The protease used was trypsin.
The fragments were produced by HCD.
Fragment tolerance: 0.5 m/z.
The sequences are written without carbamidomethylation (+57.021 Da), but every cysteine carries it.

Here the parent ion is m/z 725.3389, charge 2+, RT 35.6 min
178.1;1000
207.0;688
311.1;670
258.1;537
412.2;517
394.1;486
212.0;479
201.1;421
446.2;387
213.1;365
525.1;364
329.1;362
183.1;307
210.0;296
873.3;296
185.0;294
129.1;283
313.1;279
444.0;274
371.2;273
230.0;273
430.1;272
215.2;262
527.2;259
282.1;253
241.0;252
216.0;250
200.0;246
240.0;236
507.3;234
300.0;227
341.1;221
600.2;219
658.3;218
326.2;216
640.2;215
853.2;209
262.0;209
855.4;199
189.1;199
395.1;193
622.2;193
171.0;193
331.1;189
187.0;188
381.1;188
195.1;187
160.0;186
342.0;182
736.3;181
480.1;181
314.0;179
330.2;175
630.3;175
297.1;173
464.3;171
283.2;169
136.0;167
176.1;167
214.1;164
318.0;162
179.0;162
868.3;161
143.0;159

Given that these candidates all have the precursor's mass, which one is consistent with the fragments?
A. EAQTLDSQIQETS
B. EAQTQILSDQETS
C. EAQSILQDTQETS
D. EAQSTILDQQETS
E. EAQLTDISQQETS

Answer: A
Matches among the b and y ions: 7 for A, 5 for B, 4 for C, 5 for D and 5 for E.

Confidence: high, 99%
Identified fragments: 207.0 (y2) | 311.1 (b3-H2O) | 412.2 (b4-H2O) | 201.1 (b2) | 446.2 (y4-H2O) | 525.1 (b5-H2O) | 329.1 (b3) | 183.1 (b2-H2O) | 873.3 (b8) | 430.1 (b4) | 658.3 (b6) | 640.2 (b6-H2O) | 855.4 (b8-H2O) | 189.1 (y2-H2O) | 464.3 (y4)